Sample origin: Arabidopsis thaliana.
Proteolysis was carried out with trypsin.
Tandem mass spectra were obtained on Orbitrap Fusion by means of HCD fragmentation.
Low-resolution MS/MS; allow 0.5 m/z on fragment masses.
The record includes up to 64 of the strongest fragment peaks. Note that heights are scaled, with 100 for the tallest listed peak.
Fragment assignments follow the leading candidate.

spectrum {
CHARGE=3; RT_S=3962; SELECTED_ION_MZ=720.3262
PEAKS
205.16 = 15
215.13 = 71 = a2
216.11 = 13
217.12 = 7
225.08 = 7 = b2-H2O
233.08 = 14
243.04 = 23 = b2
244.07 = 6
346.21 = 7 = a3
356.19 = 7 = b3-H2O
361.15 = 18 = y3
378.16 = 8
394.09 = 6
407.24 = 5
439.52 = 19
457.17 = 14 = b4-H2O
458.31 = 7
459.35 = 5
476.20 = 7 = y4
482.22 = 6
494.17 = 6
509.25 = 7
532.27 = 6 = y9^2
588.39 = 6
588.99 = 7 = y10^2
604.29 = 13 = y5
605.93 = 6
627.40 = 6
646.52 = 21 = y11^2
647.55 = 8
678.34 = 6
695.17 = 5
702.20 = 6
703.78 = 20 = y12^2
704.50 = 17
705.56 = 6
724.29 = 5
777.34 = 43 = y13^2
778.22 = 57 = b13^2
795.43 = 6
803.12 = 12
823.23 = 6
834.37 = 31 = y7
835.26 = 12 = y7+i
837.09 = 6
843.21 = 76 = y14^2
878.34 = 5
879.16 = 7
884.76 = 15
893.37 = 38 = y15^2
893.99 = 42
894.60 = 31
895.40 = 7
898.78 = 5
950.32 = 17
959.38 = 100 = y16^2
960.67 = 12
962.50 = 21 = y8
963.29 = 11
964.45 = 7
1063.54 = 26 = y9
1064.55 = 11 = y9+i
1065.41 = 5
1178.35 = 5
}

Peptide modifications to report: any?
No reportable modification.

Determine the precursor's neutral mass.
2157.957 Da, found by subtracting 1.00728 from the m/z and multiplying the difference by 3.

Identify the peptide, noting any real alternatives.
EIMTMFDDLTKDDQDSVR
P(correct): 0.99
Other candidates: -

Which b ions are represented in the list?
b2 and b13.

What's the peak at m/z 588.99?
m/z 588.99 is identified as y10^2, representing the last 10 residues (LTKDDQDSVR), charge 2+.